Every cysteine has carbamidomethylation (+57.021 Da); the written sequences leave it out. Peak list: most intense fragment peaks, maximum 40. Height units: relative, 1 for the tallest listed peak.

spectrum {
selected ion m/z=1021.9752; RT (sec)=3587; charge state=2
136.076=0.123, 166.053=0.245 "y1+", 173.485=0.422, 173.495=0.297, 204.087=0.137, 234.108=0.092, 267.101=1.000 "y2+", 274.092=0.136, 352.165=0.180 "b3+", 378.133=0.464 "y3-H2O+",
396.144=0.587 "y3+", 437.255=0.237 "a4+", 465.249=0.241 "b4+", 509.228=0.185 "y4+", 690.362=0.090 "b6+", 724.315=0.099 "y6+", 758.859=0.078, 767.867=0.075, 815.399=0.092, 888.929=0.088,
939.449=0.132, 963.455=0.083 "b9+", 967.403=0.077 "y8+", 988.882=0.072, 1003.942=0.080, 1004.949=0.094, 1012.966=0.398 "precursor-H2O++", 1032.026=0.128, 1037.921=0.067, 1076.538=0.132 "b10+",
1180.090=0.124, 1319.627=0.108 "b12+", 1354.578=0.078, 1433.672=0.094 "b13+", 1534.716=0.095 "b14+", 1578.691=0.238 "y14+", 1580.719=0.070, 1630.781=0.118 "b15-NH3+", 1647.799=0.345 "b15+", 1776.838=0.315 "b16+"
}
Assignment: FFGLPQTGDLDQNTIETM[Oxidation]
How sure: 0.99
Also possible: none
Modified residues: oxidation on M18; Explained intensity: 69%; Cleavages seen: 11 of 17; Neutral mass: 2041.936 Da; Peptide ends: one end was not made by the enzyme; Order not shown by the fragments: F1-G3, P5-Q6, T7-D9, D11-Q12

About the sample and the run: Sample species: Homo sapiens. Experimental condition: strain: SH-SY5Y; material: conditioned culture medium (secretome); genotype: wild type; medium: serum-free RPMI. Digested with trypsin. Fragmentation by HCD; spectra measured on Orbitrap Fusion.